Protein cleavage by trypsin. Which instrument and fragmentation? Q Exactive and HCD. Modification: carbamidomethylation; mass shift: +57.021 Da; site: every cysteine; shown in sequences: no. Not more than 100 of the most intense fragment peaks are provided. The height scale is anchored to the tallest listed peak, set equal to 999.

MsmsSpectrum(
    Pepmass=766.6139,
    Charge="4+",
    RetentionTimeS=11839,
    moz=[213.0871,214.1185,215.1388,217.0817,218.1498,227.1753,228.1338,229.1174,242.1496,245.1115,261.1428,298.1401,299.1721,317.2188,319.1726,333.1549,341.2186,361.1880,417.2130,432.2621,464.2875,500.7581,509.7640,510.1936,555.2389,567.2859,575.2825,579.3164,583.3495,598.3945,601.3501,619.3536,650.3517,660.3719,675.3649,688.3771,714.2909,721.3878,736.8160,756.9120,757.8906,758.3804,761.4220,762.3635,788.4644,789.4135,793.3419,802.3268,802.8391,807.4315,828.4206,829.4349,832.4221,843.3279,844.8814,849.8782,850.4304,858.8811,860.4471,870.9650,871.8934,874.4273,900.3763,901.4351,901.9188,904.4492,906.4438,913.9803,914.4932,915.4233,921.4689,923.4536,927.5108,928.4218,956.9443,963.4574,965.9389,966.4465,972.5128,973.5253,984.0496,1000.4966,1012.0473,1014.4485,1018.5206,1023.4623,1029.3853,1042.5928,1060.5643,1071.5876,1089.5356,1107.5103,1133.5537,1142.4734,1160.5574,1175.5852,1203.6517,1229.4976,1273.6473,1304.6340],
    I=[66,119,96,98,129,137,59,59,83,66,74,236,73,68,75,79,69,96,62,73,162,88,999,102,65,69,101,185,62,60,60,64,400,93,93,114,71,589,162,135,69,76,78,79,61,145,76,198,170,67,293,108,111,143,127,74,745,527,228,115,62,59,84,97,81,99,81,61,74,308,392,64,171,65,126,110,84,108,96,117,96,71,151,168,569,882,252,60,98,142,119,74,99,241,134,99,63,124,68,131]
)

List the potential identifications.
AEDGHGFEGELSKDMLLTDPAEAADFVAK
Assignment confidence: confident

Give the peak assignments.
218.15 y2
317.22 y3
464.29 y4
579.32 y5
650.35 y6
721.39 y7
850.43 y8
921.47 y9
1018.52 y10
509.76 y10++
1133.55 y11
567.29 y11++
1175.59 y22++
510.19 b5
714.29 b7
843.33 b8
1029.39 b10
1142.47 b11
1229.50 b12
736.82 b14++
858.88 b16++
915.42 b17++
965.94 b18++
1023.46 b19++
1107.51 b21++
832.42 y8-H2O
904.45 y9-NH3
500.76 y10-H2O++
793.34 b15-H2O++
849.88 b16-H2O++
956.94 b18-H2O++
1014.45 b19-H2O++
762.36 precursor-NH3++++
213.09 DP internal
215.14 LT internal
217.08 TD internal
227.18 LL internal
298.14 PAE internal
555.24 PAEAAD internal
966.45 b18++ iso1

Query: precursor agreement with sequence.
Error in ppm: +2.8 (calculated m/z 766.6118).

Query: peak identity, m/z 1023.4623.
That peak, m/z 1023.4623, is b19++: the first 19 residues (AEDGHGFEGELSKDMLLTD), charge 2+.